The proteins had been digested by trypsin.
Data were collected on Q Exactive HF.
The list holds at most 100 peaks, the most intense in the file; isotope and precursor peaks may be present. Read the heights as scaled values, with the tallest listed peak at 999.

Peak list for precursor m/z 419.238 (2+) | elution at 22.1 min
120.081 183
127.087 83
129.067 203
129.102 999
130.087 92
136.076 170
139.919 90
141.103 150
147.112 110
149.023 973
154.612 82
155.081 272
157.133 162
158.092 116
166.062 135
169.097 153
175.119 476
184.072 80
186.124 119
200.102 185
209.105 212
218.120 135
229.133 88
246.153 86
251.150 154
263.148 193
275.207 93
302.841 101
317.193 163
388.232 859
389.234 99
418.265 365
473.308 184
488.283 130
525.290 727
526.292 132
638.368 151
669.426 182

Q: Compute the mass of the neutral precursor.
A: The m/z less the proton mass (1.00728), all multiplied by 2, is 836.461 Da.

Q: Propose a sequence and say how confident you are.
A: AGAIHAAAR - 99%

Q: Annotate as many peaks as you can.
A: b2 (129.07), y1-NH3 (158.09), y1 (175.12), b3 (200.10), y2-NH3 (229.13), y2 (246.15), y5 2+ (263.15), y3 (317.19), y4 (388.23), y4 isotope (389.23), y5 (525.29), y5 isotope (526.29), y6 (638.37)

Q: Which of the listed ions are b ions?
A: b2 and b3.